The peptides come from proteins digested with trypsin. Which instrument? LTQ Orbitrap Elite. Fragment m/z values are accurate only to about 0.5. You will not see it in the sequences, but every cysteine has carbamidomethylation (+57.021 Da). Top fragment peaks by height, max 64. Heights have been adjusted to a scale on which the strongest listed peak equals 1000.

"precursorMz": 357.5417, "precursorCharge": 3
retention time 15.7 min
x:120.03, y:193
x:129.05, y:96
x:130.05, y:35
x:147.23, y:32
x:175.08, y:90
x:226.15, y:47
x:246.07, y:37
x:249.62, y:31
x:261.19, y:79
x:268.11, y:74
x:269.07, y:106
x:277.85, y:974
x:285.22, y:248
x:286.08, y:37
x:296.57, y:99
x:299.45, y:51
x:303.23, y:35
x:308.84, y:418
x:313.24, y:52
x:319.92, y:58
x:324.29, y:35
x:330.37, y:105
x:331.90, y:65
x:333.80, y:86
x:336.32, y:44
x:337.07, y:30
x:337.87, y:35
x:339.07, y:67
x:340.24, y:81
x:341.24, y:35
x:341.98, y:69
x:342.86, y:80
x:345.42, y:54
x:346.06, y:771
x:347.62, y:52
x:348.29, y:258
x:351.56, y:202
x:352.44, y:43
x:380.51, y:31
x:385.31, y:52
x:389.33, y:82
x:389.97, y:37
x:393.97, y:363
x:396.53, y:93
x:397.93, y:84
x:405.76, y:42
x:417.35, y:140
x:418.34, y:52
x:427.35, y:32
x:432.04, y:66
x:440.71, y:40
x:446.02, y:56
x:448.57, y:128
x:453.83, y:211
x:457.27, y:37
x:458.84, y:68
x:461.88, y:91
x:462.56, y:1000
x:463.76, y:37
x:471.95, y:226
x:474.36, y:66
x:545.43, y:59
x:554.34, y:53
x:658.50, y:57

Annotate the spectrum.
147.23 [y1]; 261.19 [y2]; 474.36 [y4]; 545.43 [y5]; 658.50 [y6]; 393.97 [y7^2]; 462.56 [y8^2]; 285.22 [b2]; 129.05 [y1-H2O]; 308.84 [y8^3 or b8^3]; 453.83 [b8-H2O^2 or y8-NH3^2]; 351.56 [p-H2O^3]; 120.03 [imm(F)]

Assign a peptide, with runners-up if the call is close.
FHKIANVNK [firm]

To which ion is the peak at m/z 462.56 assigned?
Identity of m/z 462.56: y8^2 - the last 8 residues (HKIANVNK), charge 2+.